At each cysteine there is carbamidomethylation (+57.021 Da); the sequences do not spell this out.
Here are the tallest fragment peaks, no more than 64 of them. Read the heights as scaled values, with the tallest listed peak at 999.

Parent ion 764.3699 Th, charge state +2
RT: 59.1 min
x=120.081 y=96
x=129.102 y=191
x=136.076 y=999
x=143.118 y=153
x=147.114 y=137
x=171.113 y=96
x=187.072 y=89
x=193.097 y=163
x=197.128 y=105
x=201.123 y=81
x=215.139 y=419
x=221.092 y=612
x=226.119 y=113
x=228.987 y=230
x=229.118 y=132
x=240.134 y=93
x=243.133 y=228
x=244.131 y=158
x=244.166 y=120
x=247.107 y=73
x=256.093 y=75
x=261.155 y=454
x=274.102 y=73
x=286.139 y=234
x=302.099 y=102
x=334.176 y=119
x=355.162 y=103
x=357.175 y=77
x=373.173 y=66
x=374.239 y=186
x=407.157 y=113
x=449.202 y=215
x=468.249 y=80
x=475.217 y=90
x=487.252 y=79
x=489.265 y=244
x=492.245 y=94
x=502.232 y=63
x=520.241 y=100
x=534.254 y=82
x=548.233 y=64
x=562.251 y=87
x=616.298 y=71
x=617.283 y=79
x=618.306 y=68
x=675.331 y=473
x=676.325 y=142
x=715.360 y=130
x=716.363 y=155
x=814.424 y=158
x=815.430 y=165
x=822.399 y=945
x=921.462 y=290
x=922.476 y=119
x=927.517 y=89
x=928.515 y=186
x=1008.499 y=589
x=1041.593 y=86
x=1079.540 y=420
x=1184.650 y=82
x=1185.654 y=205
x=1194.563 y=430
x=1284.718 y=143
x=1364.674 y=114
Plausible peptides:
- YGLDASVFGEDINK	high, 99%
Chemical formula: C68H102N16O24; Theoretical neutral mass: 1526.7253 Da; Intensity explained: 68%; Neutral mass: 1526.725 Da
Peaks accounted for: immonium F 120.081 | y(1)-H2O 129.102 | immonium Y 136.076 | internal-GL-CO 143.118 | y(1) 147.114 | internal-GL 171.113 | internal-DA 187.072 | a(2) 193.097 | internal-LD-CO 201.123 | b(2) 221.092 | internal-LD 229.118 | y(2)-NH3 244.131 | internal-DAS-H2O 256.093 | y(2) 261.155 | internal-DAS 274.102 | internal-GLD 286.139 | internal-GED 302.099 | b(3) 334.176 | internal-GLDA 357.175 | internal-DASV 373.173 | y(3) 374.239 | b(4) 449.202 | y(4) 489.265 | a(5) 492.245 | b(5)-H2O 502.232 | b(5) 520.241 | y(5) 618.306 | y(6) 675.331 | y(7) 822.399 | y(8) 921.462 | y(9) 1008.499 | y(10) 1079.540 | y(11) 1194.563 | y(13) 1364.674
Probable co-eluting peptide: EIVGSLLVVEGGEPK/2 at m/z 763.43, with b(2) 243.133 | y(2) 244.166 | y(5) 487.252 | y(6) 616.298 | y(7) 715.360 | y(8) 814.424 | y(9) 927.517 | y(12) 1184.650

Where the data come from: Conditions of this sample: organism: Metallosphaera javensis; material: whole cells; treatment: none (host monoculture). Digestion of the proteins employed trypsin. Fragmentation: HCD; instrument: Orbitrap Exploris 480.